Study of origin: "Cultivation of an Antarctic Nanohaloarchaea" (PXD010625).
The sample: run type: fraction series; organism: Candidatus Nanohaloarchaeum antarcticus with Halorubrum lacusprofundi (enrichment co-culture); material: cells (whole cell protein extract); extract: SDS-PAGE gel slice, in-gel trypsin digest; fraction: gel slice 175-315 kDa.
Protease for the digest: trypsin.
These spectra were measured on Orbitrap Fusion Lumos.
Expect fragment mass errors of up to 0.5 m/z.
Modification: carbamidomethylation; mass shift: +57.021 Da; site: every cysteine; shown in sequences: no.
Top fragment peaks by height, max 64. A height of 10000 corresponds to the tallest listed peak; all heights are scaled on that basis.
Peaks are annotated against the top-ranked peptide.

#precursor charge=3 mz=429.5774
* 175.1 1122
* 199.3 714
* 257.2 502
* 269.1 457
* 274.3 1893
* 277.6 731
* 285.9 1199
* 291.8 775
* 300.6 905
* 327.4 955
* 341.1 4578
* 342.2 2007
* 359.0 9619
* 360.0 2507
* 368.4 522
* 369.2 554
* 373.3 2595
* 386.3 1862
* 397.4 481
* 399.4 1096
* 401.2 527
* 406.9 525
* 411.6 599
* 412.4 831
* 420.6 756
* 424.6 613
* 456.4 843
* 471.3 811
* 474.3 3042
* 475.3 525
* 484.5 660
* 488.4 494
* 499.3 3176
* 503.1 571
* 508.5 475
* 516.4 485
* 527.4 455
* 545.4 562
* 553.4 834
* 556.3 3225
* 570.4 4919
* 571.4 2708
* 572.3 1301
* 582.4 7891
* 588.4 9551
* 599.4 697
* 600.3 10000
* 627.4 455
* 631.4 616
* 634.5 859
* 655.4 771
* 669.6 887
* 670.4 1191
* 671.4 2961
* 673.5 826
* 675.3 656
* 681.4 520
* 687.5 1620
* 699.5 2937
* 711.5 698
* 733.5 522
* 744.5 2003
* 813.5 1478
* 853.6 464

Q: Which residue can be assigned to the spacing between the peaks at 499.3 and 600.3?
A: Spacing 101.0 -> threonine (T), residue mass 101.0.

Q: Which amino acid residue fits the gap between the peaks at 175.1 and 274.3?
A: The interval measures 99.2 and matches valine (V), residue mass 99.1.

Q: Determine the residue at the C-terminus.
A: Arginine [R].

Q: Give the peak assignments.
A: 175.1 [y(1)], 274.3 [y(2)], 373.3 [y(3)], 474.3 [y(4)], 588.4 [y(5)], 687.5 [y(6)], 499.3 [b(4)], 600.3 [b(5)], 699.5 [b(6)], 813.5 [b(7)], 257.2 [y(2)-NH3], 456.4 [y(4)-H2O], 285.9 [y(5)-H2O(2+)], 670.4 [y(6)-NH3], 369.2 [b(3)-NH3], 582.4 [b(5)-H2O], 681.4 [b(6)-H2O], 471.3 [a(4)], 475.3 [y(4) iso1]

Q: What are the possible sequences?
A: NRDLTVNTVVR, probability 99%